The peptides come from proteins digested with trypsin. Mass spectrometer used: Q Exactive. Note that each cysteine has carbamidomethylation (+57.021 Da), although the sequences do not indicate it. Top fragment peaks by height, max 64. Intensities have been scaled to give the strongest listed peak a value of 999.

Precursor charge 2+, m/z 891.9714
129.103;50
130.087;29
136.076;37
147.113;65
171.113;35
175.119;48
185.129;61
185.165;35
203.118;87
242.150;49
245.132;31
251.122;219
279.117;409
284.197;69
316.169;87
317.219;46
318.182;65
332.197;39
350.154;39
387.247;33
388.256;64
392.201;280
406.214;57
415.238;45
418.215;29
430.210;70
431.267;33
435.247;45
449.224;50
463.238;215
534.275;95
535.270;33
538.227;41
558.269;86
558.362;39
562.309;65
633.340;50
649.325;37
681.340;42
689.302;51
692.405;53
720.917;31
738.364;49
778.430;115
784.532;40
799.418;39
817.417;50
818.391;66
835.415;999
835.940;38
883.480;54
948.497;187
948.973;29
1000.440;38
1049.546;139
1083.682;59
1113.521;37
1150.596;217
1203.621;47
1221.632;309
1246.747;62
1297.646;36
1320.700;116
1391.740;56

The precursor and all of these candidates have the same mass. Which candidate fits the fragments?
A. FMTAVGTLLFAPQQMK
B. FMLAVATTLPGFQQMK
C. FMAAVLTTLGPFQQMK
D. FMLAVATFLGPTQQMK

It is B, FMLAVATTLPGFQQMK. Count of matched b and y ions: 4 for A, 15 for B, 11 for C and 13 for D.

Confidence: confident, 99%
Annotation: 129.103 = y1-18; 130.087 = y1-17; 147.113 = y1; 171.113 = internal AV; 185.129 = internal LA; 242.150 = internal AVA; 245.132 = internal ML; 251.122 = a2; 279.117 = b2; 284.197 = internal LAV; 316.169 = internal MLA; 392.201 = b3; 406.214 = y3; 415.238 = internal MLAV; 430.210 = internal PGFQ; 435.247 = a4; 463.238 = b4; 534.275 = y4; 535.270 = y4 iso1; 558.269 = internal PGFQQ; 562.309 = b5; 633.340 = b6; 681.340 = y5; 689.302 = internal PGFQQM; 738.364 = y6; 818.391 = y7-17; 1049.546 = y9; 1150.596 = y10; 1203.621 = y11-18; 1221.632 = y11; 1320.700 = y12; 1391.740 = y13